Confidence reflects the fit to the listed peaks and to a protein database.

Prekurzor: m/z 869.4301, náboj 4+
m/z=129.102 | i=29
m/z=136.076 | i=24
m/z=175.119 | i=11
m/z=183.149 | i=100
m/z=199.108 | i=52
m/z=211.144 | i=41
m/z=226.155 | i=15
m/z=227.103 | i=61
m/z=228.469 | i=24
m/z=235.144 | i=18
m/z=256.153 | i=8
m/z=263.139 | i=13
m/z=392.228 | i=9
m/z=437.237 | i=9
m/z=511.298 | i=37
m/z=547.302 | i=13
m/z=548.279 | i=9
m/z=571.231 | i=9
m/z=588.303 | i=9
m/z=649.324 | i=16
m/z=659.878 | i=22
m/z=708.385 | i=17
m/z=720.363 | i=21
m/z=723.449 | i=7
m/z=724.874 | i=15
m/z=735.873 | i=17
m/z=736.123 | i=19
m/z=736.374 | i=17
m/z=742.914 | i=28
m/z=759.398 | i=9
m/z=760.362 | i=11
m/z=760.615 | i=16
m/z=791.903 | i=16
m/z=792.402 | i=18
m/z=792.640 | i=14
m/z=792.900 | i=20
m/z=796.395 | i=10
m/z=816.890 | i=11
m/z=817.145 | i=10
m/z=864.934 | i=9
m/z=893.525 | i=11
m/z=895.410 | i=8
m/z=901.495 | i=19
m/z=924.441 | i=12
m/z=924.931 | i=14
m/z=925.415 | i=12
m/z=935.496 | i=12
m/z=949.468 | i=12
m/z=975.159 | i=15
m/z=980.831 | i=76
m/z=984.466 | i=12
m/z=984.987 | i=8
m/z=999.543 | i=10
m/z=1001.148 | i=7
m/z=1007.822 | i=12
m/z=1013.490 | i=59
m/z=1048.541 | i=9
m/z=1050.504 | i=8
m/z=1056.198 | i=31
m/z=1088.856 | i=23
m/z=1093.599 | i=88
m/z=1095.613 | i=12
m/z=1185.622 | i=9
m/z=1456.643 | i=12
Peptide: PLPEPSEQEGESVKAGQEPS[+79.9663]PKPGTDVIPAAPR
Estimated confidence: 85%
Modified residues: phosphorylation on S20 | Molecular formula: C147H237N40O55P | Calculated monoisotopic mass: 3473.6716 Da | Backbone bonds with an ion: 9 of 32 | Source protein: FLYWCH-type zinc finger-containing protein 1 (FLYWCH1, Q4VC44) | Location: 2-34 | Protein's organism: Homo sapiens | Precursor neutral mass: 3473.691 Da
Peak assignments:
m/z=129.102 | i=29 | assignment=unknown
m/z=136.076 | i=24 | assignment=unknown
m/z=175.119 | i=11 | assignment=y1
m/z=183.149 | i=100 | assignment=a2
m/z=199.108 | i=52 | assignment=unknown
m/z=211.144 | i=41 | assignment=b2
m/z=226.155 | i=15 | assignment=unknown
m/z=227.103 | i=61 | assignment=unknown
m/z=228.469 | i=24 | assignment=unknown
m/z=235.144 | i=18 | assignment=unknown
m/z=256.153 | i=8 | assignment=y5^2
m/z=263.139 | i=13 | assignment=unknown
m/z=392.228 | i=9 | assignment=unknown
m/z=437.237 | i=9 | assignment=b4
m/z=511.298 | i=37 | assignment=y5
m/z=547.302 | i=13 | assignment=y11^2
m/z=548.279 | i=9 | assignment=unknown
m/z=571.231 | i=9 | assignment=unknown
m/z=588.303 | i=9 | assignment=unknown
m/z=649.324 | i=16 | assignment=unknown
m/z=659.878 | i=22 | assignment=y13^2
m/z=708.385 | i=17 | assignment=unknown
m/z=720.363 | i=21 | assignment=unknown
m/z=723.449 | i=7 | assignment=y7
m/z=724.874 | i=15 | assignment=unknown
m/z=735.873 | i=17 | assignment=unknown
m/z=736.123 | i=19 | assignment=unknown
m/z=736.374 | i=17 | assignment=unknown
m/z=742.914 | i=28 | assignment=y15-H3PO4^2
m/z=759.398 | i=9 | assignment=unknown
m/z=760.362 | i=11 | assignment=unknown
m/z=760.615 | i=16 | assignment=unknown
m/z=791.903 | i=16 | assignment=y15^2
m/z=792.402 | i=18 | assignment=y15^2 iso1
m/z=792.640 | i=14 | assignment=unknown
m/z=792.900 | i=20 | assignment=y15^2 iso2
m/z=796.395 | i=10 | assignment=unknown
m/z=816.890 | i=11 | assignment=y31^4
m/z=817.145 | i=10 | assignment=y31^4 iso1
m/z=864.934 | i=9 | assignment=precursor-H2O^4
m/z=893.525 | i=11 | assignment=unknown
m/z=895.410 | i=8 | assignment=unknown
m/z=901.495 | i=19 | assignment=unknown
m/z=924.441 | i=12 | assignment=unknown
m/z=924.931 | i=14 | assignment=unknown
m/z=925.415 | i=12 | assignment=unknown
m/z=935.496 | i=12 | assignment=y19-H3PO4^2
m/z=949.468 | i=12 | assignment=unknown
m/z=975.159 | i=15 | assignment=unknown
m/z=980.831 | i=76 | assignment=unknown
m/z=984.466 | i=12 | assignment=unknown
m/z=984.987 | i=8 | assignment=unknown
m/z=999.543 | i=10 | assignment=y20-H3PO4^2
m/z=1001.148 | i=7 | assignment=unknown
m/z=1007.822 | i=12 | assignment=unknown
m/z=1013.490 | i=59 | assignment=y29^3
m/z=1048.541 | i=9 | assignment=y20^2
m/z=1050.504 | i=8 | assignment=unknown
m/z=1056.198 | i=31 | assignment=unknown
m/z=1088.856 | i=23 | assignment=y31^3
m/z=1093.599 | i=88 | assignment=y11
m/z=1095.613 | i=12 | assignment=unknown
m/z=1185.622 | i=9 | assignment=y24-H3PO4^2
m/z=1456.643 | i=12 | assignment=unknown

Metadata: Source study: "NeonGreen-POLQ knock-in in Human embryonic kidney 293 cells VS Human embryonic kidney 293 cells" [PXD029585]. Origin (species): Homo sapiens. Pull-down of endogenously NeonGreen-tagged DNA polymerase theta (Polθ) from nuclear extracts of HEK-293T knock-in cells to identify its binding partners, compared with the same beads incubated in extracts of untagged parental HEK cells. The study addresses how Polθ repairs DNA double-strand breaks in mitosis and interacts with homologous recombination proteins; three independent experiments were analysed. Recorded for this sample: strain: HEK-293T; material: nuclear extract; extract: mNeonGreen-Trap immunoprecipitation. Proteolysis: trypsin. Fragmentation was carried out by HCD, with Orbitrap Exploris 480 as the instrument.